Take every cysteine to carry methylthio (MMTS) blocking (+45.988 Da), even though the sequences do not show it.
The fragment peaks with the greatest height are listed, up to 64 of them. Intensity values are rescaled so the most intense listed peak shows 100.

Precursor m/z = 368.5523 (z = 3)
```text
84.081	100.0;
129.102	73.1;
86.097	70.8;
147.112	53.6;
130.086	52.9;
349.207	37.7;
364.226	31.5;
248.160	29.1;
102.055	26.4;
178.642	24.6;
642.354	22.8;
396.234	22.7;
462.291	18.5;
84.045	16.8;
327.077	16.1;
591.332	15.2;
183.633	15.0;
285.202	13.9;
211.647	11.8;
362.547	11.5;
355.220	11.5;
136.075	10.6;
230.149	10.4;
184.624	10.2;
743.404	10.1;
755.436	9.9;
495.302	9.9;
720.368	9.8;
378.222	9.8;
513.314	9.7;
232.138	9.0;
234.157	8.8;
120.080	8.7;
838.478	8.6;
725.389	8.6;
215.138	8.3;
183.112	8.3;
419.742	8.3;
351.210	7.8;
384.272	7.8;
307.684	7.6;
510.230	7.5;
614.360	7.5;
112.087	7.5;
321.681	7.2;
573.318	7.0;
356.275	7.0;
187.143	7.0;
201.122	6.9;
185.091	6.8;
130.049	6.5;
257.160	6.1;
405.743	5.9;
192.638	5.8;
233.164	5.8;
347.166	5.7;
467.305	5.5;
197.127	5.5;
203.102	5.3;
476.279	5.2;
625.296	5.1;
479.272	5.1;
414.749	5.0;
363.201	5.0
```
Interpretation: RKVEELTTK
Reliability: 0.99
PTMs: none | Calculated monoisotopic mass: 1102.6346 Da | Matched intensity: 73% | Bond coverage: 7 of 8 | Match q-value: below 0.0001 | Protein match: ATP-dependent RNA helicase eIF4A (TIF1, P10081) | Position in protein: 271-279 | Precursor neutral mass: 1102.635 Da | Residues the ladder does not order: R1-K2
Peak assignments: y1+ at 147.112 | y2+ at 248.160 | y3+ at 349.207 | y4+ at 462.291 | y5+ at 591.332 | y6+ at 720.368 | b2+ at 285.202 | b3+ at 384.272 | b3++ at 192.638 | b4+ at 513.314 | b4++ at 257.160 | b5+ at 642.354 | b5++ at 321.681 | b6+ at 755.436 | b6++ at 378.222 | b8++ at 479.272 | y1-H2O+ at 129.102 | y1-NH3+ at 130.086 | y2-H2O+ at 230.149 | y5-H2O+ at 573.318 | b3-H2O++ at 183.633 | b4-H2O+ at 495.302 | b7-H2O+ at 838.478 | b7-H2O++ at 419.742 | a3+ at 356.275 | a5+ at 614.360 | prec-H2O+++ at 362.547 | internal TT-H2O at 185.091 | internal LT-CO at 187.143 | internal LT-H2O at 197.127 | internal TT at 203.102 | internal LT at 215.138 | Imm-E-H2O at 84.045 | Imm-K-NH3 at 84.081 | Imm-L/I at 86.097 | Imm-E at 102.055 | Imm-R-NH3 at 112.087

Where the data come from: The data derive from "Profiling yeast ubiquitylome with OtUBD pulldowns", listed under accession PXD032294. Source organism: Saccharomyces cerevisiae. Recorded for this sample: material: whole cell lysate, affinity pulldown eluate; medium: YPD; time: mid-exponential phase. The proteins had been digested by trypsin. Tandem mass spectra were obtained on Q Exactive.